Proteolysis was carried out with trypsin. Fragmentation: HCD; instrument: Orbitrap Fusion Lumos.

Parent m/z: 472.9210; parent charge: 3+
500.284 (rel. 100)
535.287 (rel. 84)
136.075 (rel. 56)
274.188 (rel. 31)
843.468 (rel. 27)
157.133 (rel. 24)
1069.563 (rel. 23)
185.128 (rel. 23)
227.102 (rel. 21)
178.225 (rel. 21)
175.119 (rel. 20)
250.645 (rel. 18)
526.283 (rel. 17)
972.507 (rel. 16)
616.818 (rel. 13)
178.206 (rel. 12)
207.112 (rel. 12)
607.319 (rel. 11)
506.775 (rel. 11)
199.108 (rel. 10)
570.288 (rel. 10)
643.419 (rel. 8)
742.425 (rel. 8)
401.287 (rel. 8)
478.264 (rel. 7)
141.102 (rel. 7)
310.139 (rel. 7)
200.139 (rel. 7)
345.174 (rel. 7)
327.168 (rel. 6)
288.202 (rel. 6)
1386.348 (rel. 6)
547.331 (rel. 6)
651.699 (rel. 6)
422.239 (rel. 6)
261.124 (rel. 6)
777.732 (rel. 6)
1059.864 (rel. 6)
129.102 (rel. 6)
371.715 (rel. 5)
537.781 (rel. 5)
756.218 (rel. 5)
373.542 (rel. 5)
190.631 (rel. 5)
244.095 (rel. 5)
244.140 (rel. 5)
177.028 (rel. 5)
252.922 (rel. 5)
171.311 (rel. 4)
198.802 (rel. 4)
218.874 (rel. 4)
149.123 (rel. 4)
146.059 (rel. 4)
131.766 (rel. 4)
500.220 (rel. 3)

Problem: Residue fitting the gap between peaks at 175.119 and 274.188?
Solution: The residue mass of valine (V) is 99.068, which matches the gap of 99.069.

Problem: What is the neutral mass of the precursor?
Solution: Multiplying (m/z − 1.00728) by 3 gives a neutral mass of 1415.741 Da.

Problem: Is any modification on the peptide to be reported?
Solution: Yes. To report: a diglycine remnant of ubiquitin on K7.

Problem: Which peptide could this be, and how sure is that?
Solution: LAYPETK[GG]PEVR, secure

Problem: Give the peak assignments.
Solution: 175.119: y1; 274.188: y2; 500.284: y4; 250.645: y4++; 742.425: y5; 371.715: y5++; 843.468: y6; 422.239: y6++; 972.507: y7; 1069.563: y8; 535.287: y8++; 616.818: y9++; 185.128: b2; 526.283: y8-H2O++; 157.133: a2; 199.108: PE-CO internal; 227.102: PE internal; 261.124: YP internal; 570.288: PETK[GG] internal; 136.075: immonium Y

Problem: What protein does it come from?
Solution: Ubiquitin-protein ligase E3C (UBE3C, Q15386), residues 559 to 569.

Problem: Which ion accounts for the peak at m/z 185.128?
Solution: The ion at m/z 185.128 is b2, corresponding to the first 2 residues (LA), charge 1+.

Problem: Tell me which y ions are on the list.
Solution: y1, y2, y4, y5, y6, y7, y8 and y9.